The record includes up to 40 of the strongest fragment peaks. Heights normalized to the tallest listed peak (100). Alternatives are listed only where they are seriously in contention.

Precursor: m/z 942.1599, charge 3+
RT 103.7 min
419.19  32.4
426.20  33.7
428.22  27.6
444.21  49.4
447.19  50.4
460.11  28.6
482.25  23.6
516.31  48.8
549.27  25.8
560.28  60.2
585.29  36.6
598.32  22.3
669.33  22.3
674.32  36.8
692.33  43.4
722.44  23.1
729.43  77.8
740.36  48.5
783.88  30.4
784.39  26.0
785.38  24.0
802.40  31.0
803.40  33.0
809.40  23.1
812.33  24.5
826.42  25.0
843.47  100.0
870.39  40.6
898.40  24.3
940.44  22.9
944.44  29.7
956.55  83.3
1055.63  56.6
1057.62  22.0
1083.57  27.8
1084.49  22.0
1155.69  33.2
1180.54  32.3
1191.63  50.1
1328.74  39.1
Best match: VDTQPGAAGEAVSEALC[Propionamide]VVLNNVELVR, probability 90%
Precursor error: +5.0 ppm | Matched intensity: 37% | Protein: BAI1-associated protein 3 (BAIAP3, O94812) | Location: 788-814 | Organism: Homo sapiens | Precursor neutral mass: 2823.458 Da | Order taken from the database: V1-Q4, P5-A7, G9-L16, C17-V18, N22-V23, E24-R27
Assigned peaks:
| m/z | ion |
|---|---|
| 843.47 | y7 |
| 956.55 | y8 |
| 729.43 | y6 |
| 1055.63 | y9 |
| 444.21 | b4 |
| 516.31 | y4 |
| 740.36 | b8 |
| 1328.74 | y11 |
| 426.20 | b4-H2O |
| 669.33 | b7 |

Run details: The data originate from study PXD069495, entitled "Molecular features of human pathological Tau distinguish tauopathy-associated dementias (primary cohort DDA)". Species: Homo sapiens. The sample: material: cerebral cortex; clinical group: chronic traumatic encephalopathy; extract: sarkosyl-insoluble fraction. Protein cleavage by trypsin. Source instrument: timsTOF Pro.